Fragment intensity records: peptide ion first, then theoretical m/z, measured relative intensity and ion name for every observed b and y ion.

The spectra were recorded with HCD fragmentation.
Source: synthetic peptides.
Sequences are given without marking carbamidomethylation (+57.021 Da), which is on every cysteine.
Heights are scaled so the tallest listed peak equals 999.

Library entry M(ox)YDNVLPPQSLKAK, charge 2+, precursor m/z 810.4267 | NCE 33
147.113 : 50 (y1)
218.150 : 40 (y2)
311.106 : 130 (b2)
346.245 : 40 (y3)
426.133 : 90 (b3)
540.176 : 120 (b4)
546.361 : 30 (y5)
639.244 : 250 (b5)
674.420 : 20 (y6)
752.328 : 50 (b6)
771.472 : 100 (y7)
868.525 : 999 (y8)
981.609 : 250 (y9)
1080.678 : 40 (y10)
1194.720 : 70 (y11)
1309.747 : 40 (y12)

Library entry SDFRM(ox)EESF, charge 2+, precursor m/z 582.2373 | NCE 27
166.086 : 949 (y1)
203.066 : 220 (b2)
253.118 : 999 (y2)
327.139 : 10 (b5²⁺)
350.135 : 20 (b3)
382.161 : 20 (y3)
391.661 : 90 (b6²⁺)
456.182 : 270 (b7²⁺)
481.208 : 30 (y7²⁺)
499.698 : 290 (b8²⁺)
506.236 : 70 (b4)
653.271 : 70 (b5)
782.314 : 250 (b6)
814.340 : 80 (y6)
911.356 : 829 (b7)
961.408 : 120 (y7)
998.388 : 470 (b8)
1076.435 : 10 (y8)

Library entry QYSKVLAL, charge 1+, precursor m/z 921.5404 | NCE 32
292.129 : 827 (b2)
379.161 : 413 (b3)
507.256 : 586 (b4)
543.386 : 190 (y5)
606.325 : 999 (b5)
719.409 : 758 (b6)
790.446 : 534 (b7)

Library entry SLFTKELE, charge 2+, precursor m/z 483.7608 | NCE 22
148.060 : 80 (y1)
201.123 : 420 (b2)
261.145 : 20 (y2)
348.192 : 40 (b3)
383.703 : 150 (y6²⁺)
440.245 : 20 (y7²⁺)
449.239 : 10 (b4)
518.282 : 50 (y4)
619.330 : 260 (y5)
706.377 : 40 (b6)
766.398 : 999 (y6)
819.461 : 90 (b7)

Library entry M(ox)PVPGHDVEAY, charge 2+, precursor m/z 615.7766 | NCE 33
182.081 : 999 (y1)
245.095 : 589 (b2)
253.118 : 390 (y2)
318.152 : 100 (b6²⁺)
344.164 : 969 (b3)
367.161 : 50 (y6²⁺)
375.666 : 929 (b7²⁺)
382.161 : 30 (y3)
425.200 : 400 (b8²⁺)
444.198 : 30 (y8²⁺)
489.721 : 649 (b9²⁺)
493.733 : 100 (y9²⁺)
498.238 : 40 (b5)
525.240 : 160 (b10²⁺)
733.315 : 80 (y6)
750.324 : 140 (b7)
790.337 : 50 (y7)
849.392 : 140 (b8)
887.389 : 629 (y8)
978.435 : 170 (b9)
986.458 : 90 (y9)
1049.472 : 90 (b10)
1083.510 : 50 (y10)

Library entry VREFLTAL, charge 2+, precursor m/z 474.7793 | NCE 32
132.102 : 999 (y1)
203.139 : 519 (y2)
256.177 : 50 (b2)
373.713 : 60 (b6²⁺)
385.219 : 70 (b3)
532.288 : 370 (b4)
645.372 : 519 (b5)
746.420 : 739 (b6)
817.457 : 679 (b7)

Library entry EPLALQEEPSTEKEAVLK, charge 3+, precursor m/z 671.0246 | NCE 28
147.113 : 90 (y1)
227.103 : 30 (b2)
260.197 : 110 (y2)
340.187 : 20 (b3)
359.265 : 20 (y3)
411.224 : 40 (b4)
430.302 : 50 (y4)
459.269 : 20 (y8²⁺)
502.785 : 30 (y9²⁺)
524.308 : 30 (b5)
551.311 : 599 (y10²⁺)
559.345 : 30 (y5)
615.832 : 150 (y11²⁺)
652.366 : 30 (b6)
680.354 : 529 (y12²⁺)
687.440 : 60 (y6)
726.864 : 90 (b13²⁺)
744.383 : 899 (y13²⁺)
781.409 : 30 (b7)
800.925 : 999 (y14²⁺)
816.483 : 40 (y7)
836.444 : 470 (y15²⁺)
892.986 : 200 (y16²⁺)
910.452 : 30 (b8)
917.530 : 40 (y8)
1004.562 : 40 (y9)
1101.615 : 430 (y10)
1230.658 : 80 (y11)
1324.627 : 10 (b12)
1359.700 : 70 (y12)

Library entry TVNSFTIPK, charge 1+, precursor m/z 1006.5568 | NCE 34
147.113 : 91 (y1)
201.123 : 242 (b2)
244.166 : 999 (y2)
315.166 : 394 (b3)
357.250 : 242 (y3)
402.198 : 353 (b4)
458.297 : 202 (y4)
549.267 : 161 (b5)
605.366 : 50 (y5)
650.314 : 353 (b6)
692.398 : 50 (y6)
763.398 : 91 (b7)
806.441 : 71 (y7)

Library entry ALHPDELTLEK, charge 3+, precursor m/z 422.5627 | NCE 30
147.113 : 420 (y1)
185.128 : 30 (b2)
245.647 : 80 (y4²⁺)
267.637 : 30 (b5²⁺)
276.155 : 440 (y2)
322.187 : 789 (b3)
389.239 : 440 (y3)
472.750 : 80 (y8²⁺)
490.287 : 909 (y4)
534.267 : 270 (b5)
541.280 : 20 (y9²⁺)
603.371 : 100 (y5)
663.310 : 999 (b6)
776.394 : 180 (b7)
847.441 : 20 (y7)
944.494 : 150 (y8)

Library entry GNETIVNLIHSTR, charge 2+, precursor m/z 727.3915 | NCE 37
172.072 : 410 (b2)
175.119 : 220 (y1)
276.167 : 60 (y2)
301.114 : 180 (b3)
363.199 : 260 (y3)
402.162 : 180 (b4)
500.258 : 450 (y4)
577.338 : 60 (y10²⁺)
613.342 : 300 (y5)
726.426 : 150 (y6)
840.469 : 759 (y7)
939.537 : 999 (y8)
1052.621 : 410 (y9)
1153.669 : 240 (y10)
1282.711 : 50 (y11)

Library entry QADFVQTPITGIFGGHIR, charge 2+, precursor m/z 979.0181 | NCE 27
175.119 : 40 (y1)
200.103 : 40 (b2)
288.203 : 30 (y2)
315.130 : 100 (b3)
425.262 : 30 (y3)
462.198 : 150 (b4)
482.283 : 30 (y4)
539.305 : 80 (y5)
561.267 : 170 (b5)
584.335 : 10 (y11²⁺)
634.859 : 10 (y12²⁺)
686.373 : 140 (y6)
689.325 : 80 (b6)
698.888 : 20 (y13²⁺)
748.423 : 30 (y14²⁺)
790.373 : 120 (b7)
799.457 : 10 (y7)
821.957 : 50 (y15²⁺)
856.479 : 140 (y8)
879.470 : 10 (y16²⁺)
957.526 : 170 (y9)
1000.510 : 10 (b9)
1070.611 : 20 (y10)
1167.663 : 999 (y11)
1268.711 : 360 (y12)
1396.770 : 320 (y13)
1495.838 : 80 (y14)

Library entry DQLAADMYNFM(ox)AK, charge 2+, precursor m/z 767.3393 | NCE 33
147.113 : 20 (y1)
218.150 : 30 (y2)
244.093 : 999 (b2)
357.177 : 310 (b3)
365.185 : 100 (y3)
428.214 : 70 (b4)
499.251 : 20 (b5)
512.254 : 90 (y4)
626.297 : 90 (y5)
789.360 : 90 (y6)
920.400 : 80 (y7)
1035.427 : 110 (y8)
1106.464 : 150 (y9)
1177.502 : 140 (y10)
1290.586 : 50 (y11)